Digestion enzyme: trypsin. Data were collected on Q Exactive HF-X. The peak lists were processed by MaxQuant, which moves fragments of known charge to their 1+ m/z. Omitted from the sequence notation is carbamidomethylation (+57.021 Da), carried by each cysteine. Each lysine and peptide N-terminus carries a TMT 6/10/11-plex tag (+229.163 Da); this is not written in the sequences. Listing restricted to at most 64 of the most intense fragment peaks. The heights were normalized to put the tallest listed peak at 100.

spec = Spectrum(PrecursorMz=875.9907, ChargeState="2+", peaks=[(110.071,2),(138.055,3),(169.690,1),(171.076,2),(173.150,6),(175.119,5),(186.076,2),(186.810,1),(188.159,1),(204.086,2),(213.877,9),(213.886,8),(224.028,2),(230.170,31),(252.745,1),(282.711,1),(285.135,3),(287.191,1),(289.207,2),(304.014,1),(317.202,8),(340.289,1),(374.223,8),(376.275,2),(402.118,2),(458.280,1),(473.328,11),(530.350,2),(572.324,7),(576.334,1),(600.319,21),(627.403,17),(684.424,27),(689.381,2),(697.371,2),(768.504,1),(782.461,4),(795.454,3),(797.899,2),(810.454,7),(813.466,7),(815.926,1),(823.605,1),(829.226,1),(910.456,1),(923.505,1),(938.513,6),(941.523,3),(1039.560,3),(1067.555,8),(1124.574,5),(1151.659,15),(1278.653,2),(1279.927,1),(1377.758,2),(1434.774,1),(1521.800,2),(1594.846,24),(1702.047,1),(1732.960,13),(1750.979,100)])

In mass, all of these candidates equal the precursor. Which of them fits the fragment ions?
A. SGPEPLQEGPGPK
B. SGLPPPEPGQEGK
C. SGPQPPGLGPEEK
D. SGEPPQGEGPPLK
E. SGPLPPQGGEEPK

Best fit: A

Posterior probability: 0.99
Fragment assignments: 230.170 cleaved tag, 289.207 a1, 317.202 b1, 374.223 b2, 376.275 y1, 473.328 y2, 530.350 y3, 572.324 a4, 576.334 y9²⁺, 600.319 b4, 627.403 y4, 684.424 y5, 689.381 y11²⁺, 697.371 b5, 782.461 a6, 795.454 y6-H2O, 810.454 b6, 813.466 y6, 923.505 y7-H2O, 938.513 b7, 941.523 y7, 1039.560 a8, 1067.555 b8, 1124.574 b9, 1151.659 y9, 1278.653 b11, 1377.758 y11, 1434.774 y12, 1750.979 parent